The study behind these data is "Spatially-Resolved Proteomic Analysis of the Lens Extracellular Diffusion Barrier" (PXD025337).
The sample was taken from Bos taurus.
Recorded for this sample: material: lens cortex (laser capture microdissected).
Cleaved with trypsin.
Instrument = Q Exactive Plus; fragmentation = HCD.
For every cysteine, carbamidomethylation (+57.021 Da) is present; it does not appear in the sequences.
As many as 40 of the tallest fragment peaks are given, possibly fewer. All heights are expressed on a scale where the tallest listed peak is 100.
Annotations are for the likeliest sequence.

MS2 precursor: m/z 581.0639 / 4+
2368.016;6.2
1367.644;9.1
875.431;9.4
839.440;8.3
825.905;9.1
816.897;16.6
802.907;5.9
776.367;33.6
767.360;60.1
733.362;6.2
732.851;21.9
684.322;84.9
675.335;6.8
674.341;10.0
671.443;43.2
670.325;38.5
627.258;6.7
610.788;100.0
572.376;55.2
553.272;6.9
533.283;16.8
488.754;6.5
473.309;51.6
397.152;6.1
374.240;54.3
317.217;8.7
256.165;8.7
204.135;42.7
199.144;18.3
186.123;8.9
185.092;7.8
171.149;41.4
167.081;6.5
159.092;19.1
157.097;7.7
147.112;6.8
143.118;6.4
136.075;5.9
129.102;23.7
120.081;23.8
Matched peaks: 610.788 b10²⁺ | 684.322 b11²⁺ | 767.360 b13-H2O²⁺ | 572.376 y6 | 374.240 y4 | 473.309 y5 | 671.443 y7 | 204.135 y2 | 171.149 internal VV-CO | 776.367 b13²⁺ | 120.081 imm(F) | 129.102 y1-H2O | 732.851 b12²⁺ | 199.144 internal VV | 816.897 b14-H2O²⁺ | 875.431 b15²⁺ | 1367.644 b11 | 825.905 b14²⁺ | 186.123 y2-H2O | 317.217 y3 | 256.165 internal VVG | 839.440 b7 | 185.092 internal PS | 157.097 internal VG | 553.272 b9²⁺ | 147.112 y1 | 167.081 internal PS-H2O | 488.754 b8²⁺ | 136.075 imm(Y)
Best candidate: TRTFYGLHEDFPSVVVVGLGK - almost certain, 99%
Modified residues: none
Chemical formula: C108H165N27O30
Calculated monoisotopic mass: 2320.2216 Da
Error: +2.1 ppm
Intensity explained: 86%
Bond coverage: 14 of 20
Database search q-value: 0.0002
Source protein: Cytosol aminopeptidase (LAP3, P00727)
Location: 83-103
Organism: Bos taurus
Order taken from the database: T1-L7